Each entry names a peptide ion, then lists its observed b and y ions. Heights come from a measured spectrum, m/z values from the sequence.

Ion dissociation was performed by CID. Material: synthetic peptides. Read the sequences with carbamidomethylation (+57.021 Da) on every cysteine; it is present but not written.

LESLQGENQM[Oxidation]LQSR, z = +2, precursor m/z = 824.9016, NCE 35
243.134 / 200 (b2)
262.151 / 1300 (y2)
330.166 / 500 (b3)
390.210 / 1999 (y3)
443.250 / 500 (b4)
503.294 / 2300 (y4)
539.751 / 200 (y9(2+))
571.309 / 1600 (b5)
603.780 / 1500 (y10(2+))
628.330 / 200 (b6)
650.329 / 1999 (y5)
660.322 / 1500 (y11(2+))
703.838 / 5898 (y12(2+))
757.373 / 1000 (b7)
768.360 / 200 (y13(2+))
778.388 / 1400 (y6)
871.416 / 400 (b8)
892.431 / 4199 (y7)
999.474 / 800 (b9)
1021.473 / 1600 (y8)
1078.495 / 9999 (y9)
1146.510 / 1100 (b10)
1206.553 / 3200 (y10)
1259.594 / 1200 (b11)
1319.637 / 200 (y11)
1387.652 / 1300 (b12)
1406.669 / 400 (y12)
1474.684 / 400 (b13)

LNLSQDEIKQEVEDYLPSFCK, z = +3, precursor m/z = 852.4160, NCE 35
307.143 / 300 (y2)
341.218 / 200 (b3)
428.250 / 100 (b4)
454.212 / 200 (y3)
541.244 / 300 (y4)
556.309 / 200 (b5)
585.312 / 100 (b10(2+))
629.295 / 100 (y10(2+))
638.297 / 9999 (y5)
649.833 / 600 (b11(2+))
671.336 / 200 (b6)
699.367 / 1300 (b12(2+))
751.381 / 2900 (y6)
757.845 / 200 (y12(2+))
763.888 / 1100 (b13(2+))
800.378 / 300 (b7)
821.893 / 3601 (y13(2+))
878.435 / 900 (y14(2+))
902.934 / 3100 (b15(2+))
913.463 / 900 (b8)
914.444 / 1800 (y7)
942.956 / 600 (y15(2+))
959.476 / 5000 (b16(2+))
1000.469 / 800 (y16(2+))
1008.002 / 200 (b17(2+))
1029.471 / 1999 (y8)
1041.557 / 200 (b9)
1051.518 / 200 (b18(2+))
1064.499 / 700 (y17(2+))
1108.015 / 2800 (y18(2+))
1125.052 / 400 (b19(2+))
1158.514 / 2600 (y9)
1164.557 / 2199 (y19(2+))
1169.616 / 200 (b10)
1205.068 / 200 (b20(2+))
1221.578 / 300 (y20(2+))
1257.582 / 600 (y10)
1298.659 / 200 (b11)
1397.727 / 300 (b12)

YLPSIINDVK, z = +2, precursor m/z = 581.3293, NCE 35
246.181 / 200 (y2)
277.155 / 1100 (b2)
443.256 / 9999 (y8(2+))
475.251 / 100 (y4)
588.335 / 400 (y5)
701.419 / 100 (y6)
788.451 / 100 (y7)
885.504 / 3999 (y8)